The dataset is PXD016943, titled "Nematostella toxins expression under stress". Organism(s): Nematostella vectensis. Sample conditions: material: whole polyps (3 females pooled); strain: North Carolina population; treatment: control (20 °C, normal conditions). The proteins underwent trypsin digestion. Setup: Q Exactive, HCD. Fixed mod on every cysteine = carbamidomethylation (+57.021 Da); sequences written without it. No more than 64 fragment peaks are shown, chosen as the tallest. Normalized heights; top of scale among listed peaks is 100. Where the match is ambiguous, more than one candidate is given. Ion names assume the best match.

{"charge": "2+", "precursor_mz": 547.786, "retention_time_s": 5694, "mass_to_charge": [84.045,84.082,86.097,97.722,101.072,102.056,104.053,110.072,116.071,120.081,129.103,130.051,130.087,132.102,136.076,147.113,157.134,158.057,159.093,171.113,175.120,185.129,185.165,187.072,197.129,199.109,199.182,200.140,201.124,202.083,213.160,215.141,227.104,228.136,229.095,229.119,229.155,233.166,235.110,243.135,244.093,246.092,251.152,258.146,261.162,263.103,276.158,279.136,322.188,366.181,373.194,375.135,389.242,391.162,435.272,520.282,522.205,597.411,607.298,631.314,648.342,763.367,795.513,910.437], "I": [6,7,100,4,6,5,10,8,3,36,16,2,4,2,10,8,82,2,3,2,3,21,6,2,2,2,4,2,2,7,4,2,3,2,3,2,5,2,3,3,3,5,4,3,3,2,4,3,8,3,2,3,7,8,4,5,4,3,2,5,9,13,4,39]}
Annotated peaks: 84.045 [immonium E-H2O]; 84.082 [immonium K-NH3]; 86.097 [immonium L/I]; 101.072 [immonium Q]; 102.056 [immonium E]; 104.053 [immonium M]; 120.081 [immonium F]; 129.103 [y1-H2O]; 130.087 [y1-NH3]; 147.113 [y1]; 157.134 [a2]; 185.129 [b2]; 215.141 [internal LE-CO]; 233.166 [internal IF-CO]; 235.110 [internal FD-CO]; 243.135 [internal LE]; 244.093 [internal DQ]; 258.146 [y2-H2O]; 261.162 [internal IF]; 263.103 [internal FD]; 276.158 [y2]; 373.194 [internal QML]; 375.135 [internal DQM]; 389.242 [y3]; 391.162 [internal FDQ]; 520.282 [y4]; 522.205 [internal FDQM]; 631.314 [y5-NH3]; 648.342 [y5]; 763.367 [y6]; 910.437 [y7]
Potential peptides:
- AIFDQMLEK (prob. 99%)
Calculated mass: 1093.5478 Da
Cleavages seen: 7 of 8
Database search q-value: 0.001
Order taken from the database: A1-I2